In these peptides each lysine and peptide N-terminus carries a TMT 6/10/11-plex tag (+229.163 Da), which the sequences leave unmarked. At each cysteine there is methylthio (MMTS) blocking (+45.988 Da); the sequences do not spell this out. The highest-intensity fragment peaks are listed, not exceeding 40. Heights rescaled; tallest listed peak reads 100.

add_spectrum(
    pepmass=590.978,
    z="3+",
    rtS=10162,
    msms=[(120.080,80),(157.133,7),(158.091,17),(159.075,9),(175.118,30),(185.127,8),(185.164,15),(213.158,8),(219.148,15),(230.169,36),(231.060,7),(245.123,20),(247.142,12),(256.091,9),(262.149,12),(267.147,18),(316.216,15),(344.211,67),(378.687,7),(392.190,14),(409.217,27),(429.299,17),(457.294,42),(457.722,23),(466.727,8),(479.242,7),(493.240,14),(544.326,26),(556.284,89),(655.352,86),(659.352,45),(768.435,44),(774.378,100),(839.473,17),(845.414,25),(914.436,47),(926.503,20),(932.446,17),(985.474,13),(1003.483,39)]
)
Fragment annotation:
m/z 175.118: y1 +R
m/z 262.149: y2 +S
m/z 409.217: y3 +F
m/z 556.284: y4 +F
m/z 655.352: y5 +V
m/z 768.435: y6 +L
m/z 839.473: y7 +A
m/z 926.503: y8 +S
m/z 344.211: b1 +N
m/z 457.294: b2 +L
m/z 544.326: b3 +S
m/z 659.352: b4 +D
m/z 774.378: b5 +D
m/z 845.414: b6 +A
m/z 932.446: b7 +S
m/z 1003.483: b8 +A
m/z 158.091: y1-17
m/z 245.123: y2-17
m/z 392.190: y3-17
m/z 914.436: b7-18
m/z 985.474: b8-18
m/z 316.216: a1
m/z 429.299: a2
m/z 157.133: AL-28 internal
m/z 159.075: AS internal
m/z 185.127: AL internal
m/z 185.164: LV-28 internal
m/z 213.158: LV internal
m/z 219.148: VF-28 internal
m/z 231.060: DD internal
m/z 247.142: VF internal
m/z 120.080: F immonium
m/z 230.169: cleaved tag
Assignment: NLSDDASALVFFSR
Assignment confidence: near certain, 99%
Not ruled out: none
Modifications: only the fixed ones
Matched intensity: 92%
Bonds covered: 13 of 13
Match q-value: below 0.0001
Residues whose order the peaks leave open: none

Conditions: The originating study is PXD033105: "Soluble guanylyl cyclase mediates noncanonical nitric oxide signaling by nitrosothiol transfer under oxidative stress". Species in the dataset: Mus musculus and Rattus norvegicus. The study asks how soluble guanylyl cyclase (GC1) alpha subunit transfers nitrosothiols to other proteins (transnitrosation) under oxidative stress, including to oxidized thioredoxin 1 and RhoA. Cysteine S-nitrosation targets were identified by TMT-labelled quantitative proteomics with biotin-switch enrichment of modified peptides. Cleavage enzyme: trypsin. These spectra were measured on Q Exactive HF.